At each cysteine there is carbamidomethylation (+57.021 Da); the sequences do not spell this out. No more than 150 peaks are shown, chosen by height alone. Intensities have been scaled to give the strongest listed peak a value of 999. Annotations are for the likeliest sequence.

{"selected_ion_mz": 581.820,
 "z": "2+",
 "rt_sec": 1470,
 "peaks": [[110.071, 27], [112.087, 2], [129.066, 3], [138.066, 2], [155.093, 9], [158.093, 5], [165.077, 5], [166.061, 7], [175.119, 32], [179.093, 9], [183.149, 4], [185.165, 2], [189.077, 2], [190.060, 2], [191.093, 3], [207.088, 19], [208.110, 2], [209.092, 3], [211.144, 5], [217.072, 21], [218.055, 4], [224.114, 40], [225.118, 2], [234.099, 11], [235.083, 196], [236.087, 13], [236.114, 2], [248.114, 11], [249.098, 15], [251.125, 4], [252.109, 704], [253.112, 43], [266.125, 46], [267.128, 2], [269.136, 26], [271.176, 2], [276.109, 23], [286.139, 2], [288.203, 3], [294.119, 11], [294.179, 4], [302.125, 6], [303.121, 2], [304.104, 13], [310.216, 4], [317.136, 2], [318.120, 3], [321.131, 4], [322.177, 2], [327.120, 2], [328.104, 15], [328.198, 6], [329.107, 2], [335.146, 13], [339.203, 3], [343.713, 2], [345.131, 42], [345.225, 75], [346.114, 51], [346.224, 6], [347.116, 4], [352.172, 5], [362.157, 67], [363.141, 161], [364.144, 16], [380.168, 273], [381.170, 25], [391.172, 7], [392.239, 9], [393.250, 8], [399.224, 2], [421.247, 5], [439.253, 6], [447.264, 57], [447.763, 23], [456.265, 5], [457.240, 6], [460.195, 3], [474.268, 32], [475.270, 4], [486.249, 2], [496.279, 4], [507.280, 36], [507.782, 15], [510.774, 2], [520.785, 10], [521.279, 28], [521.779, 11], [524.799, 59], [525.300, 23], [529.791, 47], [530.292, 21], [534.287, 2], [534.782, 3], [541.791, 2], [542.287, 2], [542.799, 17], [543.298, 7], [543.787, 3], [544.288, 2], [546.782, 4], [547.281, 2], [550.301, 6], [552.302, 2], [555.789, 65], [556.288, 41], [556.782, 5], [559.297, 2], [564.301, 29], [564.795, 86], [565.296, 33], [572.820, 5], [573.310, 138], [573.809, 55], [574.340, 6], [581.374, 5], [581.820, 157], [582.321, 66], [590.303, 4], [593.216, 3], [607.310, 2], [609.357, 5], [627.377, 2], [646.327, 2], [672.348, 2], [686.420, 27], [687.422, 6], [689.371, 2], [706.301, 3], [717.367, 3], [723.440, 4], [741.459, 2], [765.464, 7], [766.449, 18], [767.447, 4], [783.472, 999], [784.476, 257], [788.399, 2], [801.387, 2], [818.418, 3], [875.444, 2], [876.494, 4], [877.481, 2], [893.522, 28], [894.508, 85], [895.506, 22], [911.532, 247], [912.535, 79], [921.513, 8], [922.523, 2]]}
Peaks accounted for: 783.472 is y(7), 252.109 is b(2), 380.168 is b(3), 784.476 is y(7)+i, 911.532 is y(8), 235.083 is b(2)-NH3, 363.141 is b(3)-NH3, 581.820 is p(2+), 573.310 is p-NH3(2+), 894.508 is y(8)-NH3, 912.535 is y(8)+i, 345.225 is y(3), 362.157 is b(3)-H2O, 582.321 is p(2+)+i, 524.799 is y(9)(2+), 447.264 is y(8)-H2O(2+), 573.809 is p-NH3(2+)+i, 266.125 is int(HQ), 253.112 is b(2)+i, 224.114 is a(2), 474.268 is y(4), 175.119 is y(1), 893.522 is y(8)-H2O, 110.071 is immonium H, 686.420 is y(6), 381.170 is b(3)+i, 525.300 is y(9)(2+)+i, 447.763 is y(8)-H2O(2+)+i, 895.506 is y(8)-NH3+i, 766.449 is y(7)-NH3, 364.144 is b(3)-NH3+i, 236.087 is b(2)-NH3+i, 234.099 is b(2)-H2O, 392.239 is y(7)(2+), 765.464 is y(7)-H2O, 439.253 is int(PIVE), 457.240 is y(4)-NH3, 328.198 is y(3)-NH3, 687.422 is y(6)+i, 211.144 is int(PI), 572.820 is p-H2O(2+), 456.265 is y(8)(2+), 609.357 is int(PIVEGL), 352.172 is a(3), 158.093 is y(1)-NH3, 183.149 is int(PI-CO), 590.303 is b(5), 767.447 is y(7)-NH3+i, 475.270 is y(4)+i, 496.279 is int(PIVEG), 818.418 is b(7), 339.203 is int(QPI), 460.195 is b(4)-NH3, 288.203 is y(2), 875.444 is b(8), 225.118 is a(2)+i, 343.713 is y(6)(2+), 689.371 is b(6), 267.128 is int(HQ)+i, 286.139 is int(VEG), 271.176 is y(2)-NH3, 399.224 is int(IVEG), 486.249 is b(9)-NH3(2+), 801.387 is b(7)-NH3, 112.087 is immonium R-NH3, 672.348 is b(6)-NH3
Best candidate: NHQPIVEGLR 0.99
Molecular formula: C50H83N17O15; Calculated mass: 1161.6255 Da; Explained intensity: 82%; Backbone bonds with an ion: 9 of 9

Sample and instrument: Experimental condition: run type: standard. Note that fragmentation was by HCD. The sample consists of synthetic peptides.